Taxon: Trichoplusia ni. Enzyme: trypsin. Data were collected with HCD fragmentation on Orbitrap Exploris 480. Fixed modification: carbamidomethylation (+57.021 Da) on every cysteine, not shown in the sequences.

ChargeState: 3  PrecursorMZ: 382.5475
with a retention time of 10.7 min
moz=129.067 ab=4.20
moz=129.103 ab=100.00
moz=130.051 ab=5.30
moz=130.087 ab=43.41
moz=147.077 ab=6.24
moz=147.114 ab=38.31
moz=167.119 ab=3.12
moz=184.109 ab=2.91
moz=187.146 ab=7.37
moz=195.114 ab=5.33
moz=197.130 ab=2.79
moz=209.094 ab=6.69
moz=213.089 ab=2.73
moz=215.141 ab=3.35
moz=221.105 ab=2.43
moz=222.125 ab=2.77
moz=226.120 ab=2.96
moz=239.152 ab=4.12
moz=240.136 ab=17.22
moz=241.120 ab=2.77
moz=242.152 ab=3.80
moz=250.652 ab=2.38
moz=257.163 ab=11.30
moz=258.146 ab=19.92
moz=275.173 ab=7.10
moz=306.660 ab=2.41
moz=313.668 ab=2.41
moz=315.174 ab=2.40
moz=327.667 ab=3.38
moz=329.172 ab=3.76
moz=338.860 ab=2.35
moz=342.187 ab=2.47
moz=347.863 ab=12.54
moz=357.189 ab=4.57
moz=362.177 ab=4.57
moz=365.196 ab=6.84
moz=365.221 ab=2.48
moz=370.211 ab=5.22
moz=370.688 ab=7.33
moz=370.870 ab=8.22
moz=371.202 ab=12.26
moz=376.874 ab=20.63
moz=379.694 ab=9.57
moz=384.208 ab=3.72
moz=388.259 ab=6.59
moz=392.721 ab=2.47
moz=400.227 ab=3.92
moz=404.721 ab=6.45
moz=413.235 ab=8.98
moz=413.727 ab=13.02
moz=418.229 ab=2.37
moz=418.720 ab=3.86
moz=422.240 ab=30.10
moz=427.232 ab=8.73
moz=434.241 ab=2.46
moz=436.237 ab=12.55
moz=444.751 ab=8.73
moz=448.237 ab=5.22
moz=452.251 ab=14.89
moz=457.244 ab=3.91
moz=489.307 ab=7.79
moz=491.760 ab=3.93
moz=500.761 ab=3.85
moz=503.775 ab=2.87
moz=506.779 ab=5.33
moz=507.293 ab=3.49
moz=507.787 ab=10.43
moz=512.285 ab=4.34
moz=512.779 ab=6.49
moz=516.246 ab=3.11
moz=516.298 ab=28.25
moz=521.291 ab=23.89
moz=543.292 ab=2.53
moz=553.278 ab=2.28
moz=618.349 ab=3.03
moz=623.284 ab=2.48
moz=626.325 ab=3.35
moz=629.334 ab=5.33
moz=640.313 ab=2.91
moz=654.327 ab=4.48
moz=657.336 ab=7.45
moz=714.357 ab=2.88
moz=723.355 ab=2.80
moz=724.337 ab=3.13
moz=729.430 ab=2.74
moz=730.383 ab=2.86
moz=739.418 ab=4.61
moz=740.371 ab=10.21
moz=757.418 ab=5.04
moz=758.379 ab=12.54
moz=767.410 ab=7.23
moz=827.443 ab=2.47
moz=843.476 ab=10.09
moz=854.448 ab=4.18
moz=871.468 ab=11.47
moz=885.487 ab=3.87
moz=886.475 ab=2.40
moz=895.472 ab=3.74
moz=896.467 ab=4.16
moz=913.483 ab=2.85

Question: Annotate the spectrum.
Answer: 147.114 = y1+ +K, 275.173 = y2+ +Q, 388.259 = y3+ +L, 489.307 = y4+ +T, 618.349 = y5+ +E, 452.251 = y7++ +RE, 516.298 = y8++ +K, 657.336 = b5+, 329.172 = b5++, 758.379 = b6+ +T, 379.694 = b6++, 871.468 = b7+ +L, 436.237 = b7++, 129.103 = y1-H2O+, 130.087 = y1-NH3+, 257.163 = y2-H2O+, 258.146 = y2-NH3+, 365.196 = y6-H2O++, 885.487 = y7-H2O+, 886.475 = y7-NH3+, 507.293 = y8-H2O++, 507.787 = y8-NH3++, 226.120 = b2-NH3+, 640.313 = b5-NH3+, 740.371 = b6-H2O+, 370.688 = b6-H2O++, 854.448 = b7-NH3+, 427.232 = b7-H2O++, 491.760 = b8-NH3++, 730.383 = a6+, 843.476 = a7+, 376.874 = p-NH3+++, 516.246 = internal-REET, 543.292 = internal-KREE

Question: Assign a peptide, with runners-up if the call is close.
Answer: NKREETLQK
Posterior probability: 99%

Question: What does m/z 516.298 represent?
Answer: m/z 516.298, ion y8++, the last 8 residues (KREETLQK), charge 2+.

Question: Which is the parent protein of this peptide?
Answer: Importin subunit alpha (LOC113493033, A0A7E5VE87), residues 37 to 45.

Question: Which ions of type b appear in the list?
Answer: b5, b6 and b7.